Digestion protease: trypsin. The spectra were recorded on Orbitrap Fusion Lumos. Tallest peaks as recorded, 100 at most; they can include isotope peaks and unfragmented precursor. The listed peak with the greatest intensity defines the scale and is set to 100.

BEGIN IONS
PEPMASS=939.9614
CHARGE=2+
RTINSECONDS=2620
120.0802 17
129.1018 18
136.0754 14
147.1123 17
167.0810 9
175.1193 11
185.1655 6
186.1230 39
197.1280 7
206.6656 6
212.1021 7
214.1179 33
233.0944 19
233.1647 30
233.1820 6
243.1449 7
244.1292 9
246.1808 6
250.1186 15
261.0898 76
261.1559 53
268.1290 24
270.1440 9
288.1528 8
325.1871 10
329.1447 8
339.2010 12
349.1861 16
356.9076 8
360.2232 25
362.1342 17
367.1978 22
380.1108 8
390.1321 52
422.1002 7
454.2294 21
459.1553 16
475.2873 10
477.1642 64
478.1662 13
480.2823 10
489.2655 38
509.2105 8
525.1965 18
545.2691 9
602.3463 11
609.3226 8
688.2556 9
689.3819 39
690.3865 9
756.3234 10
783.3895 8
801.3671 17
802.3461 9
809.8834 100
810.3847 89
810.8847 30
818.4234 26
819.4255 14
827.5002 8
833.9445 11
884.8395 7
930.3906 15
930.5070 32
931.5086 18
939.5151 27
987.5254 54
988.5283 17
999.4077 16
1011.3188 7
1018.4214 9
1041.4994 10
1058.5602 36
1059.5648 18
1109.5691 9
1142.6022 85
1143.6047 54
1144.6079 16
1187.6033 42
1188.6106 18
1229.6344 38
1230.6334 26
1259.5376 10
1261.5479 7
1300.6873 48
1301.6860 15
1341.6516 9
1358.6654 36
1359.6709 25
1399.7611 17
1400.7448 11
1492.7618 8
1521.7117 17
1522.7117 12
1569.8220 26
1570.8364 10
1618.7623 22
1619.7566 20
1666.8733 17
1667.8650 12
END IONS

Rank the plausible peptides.
IFPM(+31.99)ESPNIESIEVNK, fairly confident, 90%

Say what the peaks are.
y1 at 147.11, y3 at 360.22, y4 at 489.27, y5 at 602.35, y6 at 689.38, y7 at 818.42, y10 at 1142.60, y11 at 1229.63, y12 at 1358.67, y13 at 1521.71, y14²⁺ at 809.88, b2 at 261.16, b14 at 1618.76, y1-H2O at 129.10, y2-H2O at 243.14, y2-NH3 at 244.13, y12-NH3 at 1341.65, y14-NH3²⁺ at 801.37, a2 at 233.16, internal PNI at 325.19, internal M(+31.99)ES at 380.11, internal PM(+31.99)E at 390.13, internal PNIE at 454.23, internal PM(+31.99)ES at 477.16, internal PM(+31.99)ESPN at 688.26, imm. F at 120.08, internal PM(+31.99)ES 13C at 478.17, y6 13C at 690.39, y14²⁺ 13C at 810.38, y14²⁺ 13C2 at 810.88, y7 13C at 819.43, y10 13C at 1143.60, y10 13C2 at 1144.61, y11 13C at 1230.63, y12 13C at 1359.67, y13 13C at 1522.71, b14 13C at 1619.76